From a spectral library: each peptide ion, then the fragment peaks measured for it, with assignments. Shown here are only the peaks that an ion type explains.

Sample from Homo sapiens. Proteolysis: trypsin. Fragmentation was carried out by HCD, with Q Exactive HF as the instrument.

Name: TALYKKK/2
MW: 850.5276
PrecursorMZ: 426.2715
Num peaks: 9
129.102 243 y_1-H2O
130.086 27 y_1-NH3
136.076 999 imm. Y
147.113 53 y_1
155.081 40 b_2-H2O
173.092 166 b_2
257.197 27 y_2-H2O
275.208 174 y_2
449.239 20 b_4
Certainty: 90%

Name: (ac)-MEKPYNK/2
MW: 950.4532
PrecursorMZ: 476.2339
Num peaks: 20
102.055 203 imm. E
104.053 275 imm. M
129.102 999 y_1-H2O
130.086 227 y_1-NH3
136.076 273 imm. Y
146.063 433 a_1
147.113 392 y_1
174.058 180 b_1
244.129 106 y_2-NH3
261.156 166 y_2
375.167 65 int(PYN)
380.704 45 y_6-H2O 2+
424.221 51 y_3
503.263 52 y_4-H2O
504.246 113 y_4-NH3
521.271 443 y_4
649.367 97 y_5
760.397 56 y_6-H2O
761.387 40 y_6-NH3
778.410 111 y_6
Certainty: 99%

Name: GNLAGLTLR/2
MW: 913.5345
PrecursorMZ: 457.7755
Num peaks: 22
144.077 34 a_2
155.045 174 b_2-NH3
157.133 72 int(LA-CO)
158.092 47 y_1-NH3
171.113 113 int(GL)
172.072 710 b_2
175.119 283 y_1
185.128 44 int(LA)
187.144 31 int(LT-CO)
197.129 41 int(LT-H2O)
215.139 63 int(LT)
242.149 32 int(LAG)
257.160 102 a_3
268.129 50 b_3-NH3
271.176 54 y_2-NH3
285.155 232 b_3
288.203 374 y_2
339.166 41 b_4-NH3
389.250 113 y_3
502.335 95 y_4
559.356 999 y_5
630.394 766 y_6
Certainty: 99%